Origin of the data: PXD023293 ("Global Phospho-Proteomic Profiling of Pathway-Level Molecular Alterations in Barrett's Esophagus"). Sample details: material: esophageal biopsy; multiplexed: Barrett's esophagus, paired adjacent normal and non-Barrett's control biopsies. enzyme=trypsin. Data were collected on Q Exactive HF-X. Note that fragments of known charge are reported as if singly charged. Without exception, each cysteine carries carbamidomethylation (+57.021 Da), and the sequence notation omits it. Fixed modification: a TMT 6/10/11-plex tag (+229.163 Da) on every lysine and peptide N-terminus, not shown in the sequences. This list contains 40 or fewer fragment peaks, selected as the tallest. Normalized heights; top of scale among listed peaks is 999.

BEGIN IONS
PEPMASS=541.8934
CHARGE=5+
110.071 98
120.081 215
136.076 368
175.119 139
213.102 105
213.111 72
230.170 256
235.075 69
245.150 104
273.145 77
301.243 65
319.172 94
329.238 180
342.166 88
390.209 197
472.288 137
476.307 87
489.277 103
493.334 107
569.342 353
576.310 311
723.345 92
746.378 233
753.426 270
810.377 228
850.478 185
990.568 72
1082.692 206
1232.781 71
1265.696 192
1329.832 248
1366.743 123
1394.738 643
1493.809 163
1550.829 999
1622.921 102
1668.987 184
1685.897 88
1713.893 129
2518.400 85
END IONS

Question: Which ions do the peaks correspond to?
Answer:
m/z 110.071: Imm-H
m/z 120.081: Imm-F
m/z 136.076: Imm-Y
m/z 175.119: y(1)+
m/z 230.170: tag ion
m/z 472.288: y(4)+
m/z 569.342: y(5)+
m/z 753.426: y(7)+
m/z 850.478: y(8)+
m/z 990.568: b(6)+
m/z 1265.696: b(8)+
m/z 1366.743: a(9)+
m/z 1394.738: b(9)+
m/z 1493.809: b(10)+
m/z 1550.829: b(11)+
m/z 1685.897: a(12)+
m/z 1713.893: b(12)+

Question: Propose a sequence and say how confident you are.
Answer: QLRPEHFQEVGYAAPPSPPLSR (confidence 99%)

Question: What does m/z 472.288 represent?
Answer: The peak at m/z 472.288 belongs to y(4)+, i.e. the last 4 residues (PLSR), charge 1+.

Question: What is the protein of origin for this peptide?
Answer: Extracellular matrix protein 1 (ECM1, Q16610), residues 32 to 53.

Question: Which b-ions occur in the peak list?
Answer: b6, b8, b9, b10, b11 and b12.